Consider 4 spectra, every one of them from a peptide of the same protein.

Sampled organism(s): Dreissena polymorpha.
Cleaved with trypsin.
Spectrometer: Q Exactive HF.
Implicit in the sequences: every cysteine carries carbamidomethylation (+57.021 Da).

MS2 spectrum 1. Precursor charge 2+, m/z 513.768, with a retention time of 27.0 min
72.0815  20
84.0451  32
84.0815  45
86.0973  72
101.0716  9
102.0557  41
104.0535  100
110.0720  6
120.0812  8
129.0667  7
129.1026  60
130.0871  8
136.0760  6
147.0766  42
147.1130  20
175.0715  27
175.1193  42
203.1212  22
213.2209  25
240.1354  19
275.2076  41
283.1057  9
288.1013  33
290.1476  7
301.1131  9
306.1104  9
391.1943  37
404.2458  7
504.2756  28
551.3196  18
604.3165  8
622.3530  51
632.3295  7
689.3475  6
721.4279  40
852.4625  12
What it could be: {"SSMVAFEKK": 0.99}
Peak assignments: {"72.0815": "Imm-V", "84.0451": "Imm-E-H2O", "84.0815": "Imm-K-NH3", "102.0557": "Imm-E", "104.0535": "Imm-M", "120.0812": "Imm-F", "129.1026": "y1-H2O+", "130.0871": "y1-NH3+", "147.0766": "a2+", "147.1130": "y1+", "175.0715": "b2+", "275.2076": "y2+", "288.1013": "b3-H2O+", "306.1104": "b3+", "404.2458": "y3+", "551.3196": "y4+", "622.3530": "y5+", "721.4279": "y6+", "852.4625": "y7+"}

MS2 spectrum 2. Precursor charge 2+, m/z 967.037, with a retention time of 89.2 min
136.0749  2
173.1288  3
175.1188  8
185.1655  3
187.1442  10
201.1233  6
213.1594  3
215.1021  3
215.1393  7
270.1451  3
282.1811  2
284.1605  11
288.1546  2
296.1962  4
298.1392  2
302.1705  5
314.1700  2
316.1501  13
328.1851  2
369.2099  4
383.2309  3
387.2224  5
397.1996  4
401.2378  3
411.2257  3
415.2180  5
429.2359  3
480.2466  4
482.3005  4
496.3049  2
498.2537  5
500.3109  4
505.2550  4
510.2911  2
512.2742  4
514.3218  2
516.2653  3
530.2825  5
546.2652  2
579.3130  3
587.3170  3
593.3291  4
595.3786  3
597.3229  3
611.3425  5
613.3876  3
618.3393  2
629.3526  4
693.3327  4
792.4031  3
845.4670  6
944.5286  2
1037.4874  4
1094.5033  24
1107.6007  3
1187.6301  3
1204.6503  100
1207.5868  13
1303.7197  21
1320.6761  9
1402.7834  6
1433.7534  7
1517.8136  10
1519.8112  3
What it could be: {"VISSILLLGNMVFQQDR": 0.99}
Peak assignments: {"175.1188": "y1+", "185.1655": "a2+", "213.1594": "b2+", "270.1451": "internal ISS-H2O", "282.1811": "b3-H2O+", "288.1546": "internal ISS", "369.2099": "b4-H2O+", "387.2224": "b4+", "401.2378": "internal ISSI", "482.3005": "b5-H2O+", "500.3109": "b5+", "546.2652": "y4+", "595.3786": "b6-H2O+", "613.3876": "b6+", "693.3327": "y5+", "792.4031": "y6+", "1037.4874": "y8+", "1094.5033": "y9+", "1207.5868": "y10+", "1320.6761": "y11+", "1433.7534": "y12+"}
Probably co-isolated: TLSIDVVPYVNLIGCLR, charge 2, m/z 966.53; its peaks: b2+ 215.1393, b3+ 302.1705, y4+ 505.2550, b5+ 530.2825, y5+ 618.3393, b6+ 629.3526, y7+ 845.4670, y8+ 944.5286, y9+ 1107.6007, y10+ 1204.6503, y11+ 1303.7197, y12+ 1402.7834, y13+ 1517.8136

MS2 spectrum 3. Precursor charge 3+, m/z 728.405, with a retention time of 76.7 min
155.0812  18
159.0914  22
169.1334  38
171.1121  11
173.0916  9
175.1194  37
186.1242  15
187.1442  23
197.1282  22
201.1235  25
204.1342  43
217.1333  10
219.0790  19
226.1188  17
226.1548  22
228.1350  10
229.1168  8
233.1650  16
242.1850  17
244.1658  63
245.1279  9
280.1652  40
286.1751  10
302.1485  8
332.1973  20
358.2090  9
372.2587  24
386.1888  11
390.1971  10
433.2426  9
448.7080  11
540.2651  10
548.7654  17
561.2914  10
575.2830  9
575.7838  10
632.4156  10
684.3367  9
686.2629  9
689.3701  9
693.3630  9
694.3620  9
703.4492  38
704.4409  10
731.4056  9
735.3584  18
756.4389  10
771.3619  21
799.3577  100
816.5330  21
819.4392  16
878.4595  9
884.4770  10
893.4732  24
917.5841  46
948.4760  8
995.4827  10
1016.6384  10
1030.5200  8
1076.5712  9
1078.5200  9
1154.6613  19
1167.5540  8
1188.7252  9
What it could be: {"ACHLM[+15.9949]GLPVTAVTLAFLKPK": 0.99}
Peak assignments: {"226.1548": "y2-H2O+", "244.1658": "y2+", "286.1751": "internal TLA", "332.1973": "internal LAF", "372.2587": "y3+", "433.2426": "internal TLAF", "448.7080": "b8++", "548.7654": "b10++", "575.2830": "b11-H2O++", "575.7838": "b11-H2O++ M+1", "632.4156": "y5+", "684.3367": "b13++", "686.2629": "b6+", "703.4492": "y6+", "735.3584": "b7-CH4SO+", "771.3619": "a7+", "799.3577": "b7+", "816.5330": "y7+", "917.5841": "y8+", "995.4827": "b9+", "1016.6384": "y9+", "1078.5200": "b10-H2O+", "1167.5540": "b11+", "1188.7252": "y11+"}

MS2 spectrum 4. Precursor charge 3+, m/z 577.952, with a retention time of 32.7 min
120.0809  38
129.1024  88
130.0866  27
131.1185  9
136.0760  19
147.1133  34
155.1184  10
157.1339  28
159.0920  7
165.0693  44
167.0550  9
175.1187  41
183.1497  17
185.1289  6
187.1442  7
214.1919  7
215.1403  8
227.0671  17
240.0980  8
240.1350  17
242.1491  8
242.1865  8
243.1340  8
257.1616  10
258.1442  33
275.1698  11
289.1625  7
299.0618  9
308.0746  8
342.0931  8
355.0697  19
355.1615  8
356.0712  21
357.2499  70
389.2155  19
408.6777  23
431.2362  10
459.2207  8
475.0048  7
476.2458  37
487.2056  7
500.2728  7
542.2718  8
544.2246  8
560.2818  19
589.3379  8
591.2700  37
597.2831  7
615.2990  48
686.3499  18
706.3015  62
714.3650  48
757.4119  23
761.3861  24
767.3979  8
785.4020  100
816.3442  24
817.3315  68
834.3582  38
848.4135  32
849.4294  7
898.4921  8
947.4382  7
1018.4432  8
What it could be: {"KLEEDVAIQDDSNQK": 0.99}
Peak assignments: {"129.1024": "y1-H2O+", "130.0866": "y1-NH3+", "147.1133": "y1+", "157.1339": "internal AI-CO", "185.1289": "internal AI", "214.1919": "a2+", "215.1403": "internal LE-CO", "242.1491": "internal IQ", "242.1865": "b2+", "243.1340": "internal LE", "257.1616": "y2-H2O+", "258.1442": "y2-NH3+", "275.1698": "y2+", "389.2155": "y3+", "408.6777": "y7-H2O++", "459.2207": "y4-NH3+", "476.2458": "y4+", "487.2056": "internal LEED", "500.2728": "b4+", "591.2700": "y5+", "597.2831": "b5-H2O+", "615.2990": "b5+", "706.3015": "y6+", "714.3650": "b6+", "757.4119": "a7+", "767.3979": "b7-H2O+", "785.4020": "b7+", "816.3442": "y7-H2O+", "817.3315": "y7-NH3+", "834.3582": "y7+", "898.4921": "b8+", "947.4382": "y8+"}

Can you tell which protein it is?
Myosin motor domain-containing protein (DPMN_026642, A0A9D4RDQ0).